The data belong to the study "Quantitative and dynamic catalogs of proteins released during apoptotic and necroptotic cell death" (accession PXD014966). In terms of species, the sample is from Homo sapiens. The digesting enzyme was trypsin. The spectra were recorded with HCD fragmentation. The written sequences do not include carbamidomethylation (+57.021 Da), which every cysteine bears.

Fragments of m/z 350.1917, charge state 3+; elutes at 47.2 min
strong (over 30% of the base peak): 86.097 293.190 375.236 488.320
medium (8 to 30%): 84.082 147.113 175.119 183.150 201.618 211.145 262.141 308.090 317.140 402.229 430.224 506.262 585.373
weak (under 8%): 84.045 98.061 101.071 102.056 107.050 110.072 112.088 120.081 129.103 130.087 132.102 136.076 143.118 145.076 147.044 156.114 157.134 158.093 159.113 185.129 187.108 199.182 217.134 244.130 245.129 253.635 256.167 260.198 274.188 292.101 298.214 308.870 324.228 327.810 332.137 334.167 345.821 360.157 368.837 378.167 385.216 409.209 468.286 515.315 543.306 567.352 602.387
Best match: RCILPFDK - 0.99
Mods: only the fixed ones
Molecular formula: C47H77N13O12S
Error: -0.3 ppm
Matched intensity: 42%
Protein match: SRA stem-loop-interacting RNA-binding protein, mitochondrial (SLIRP, Q9GZT3)
Neutral mass: 1047.553 Da
Fragment assignments: 147.113 [y1], 262.141 [y2], 409.209 [y3], 506.262 [y4], 253.635 [y4++], 317.140 [b2], 430.224 [b3], 543.306 [b4], 129.103 [y1-H2O], 130.087 [y1-NH3], 244.130 [y2-H2O], 385.216 [b6-H2O++], 402.229 [a3], 515.315 [a4], 324.228 [internal ILP], 360.157 [internal PFD], 84.082 [immonium K-NH3], 86.097 [immonium L/I], 112.088 [immonium R-NH3], 120.081 [immonium F]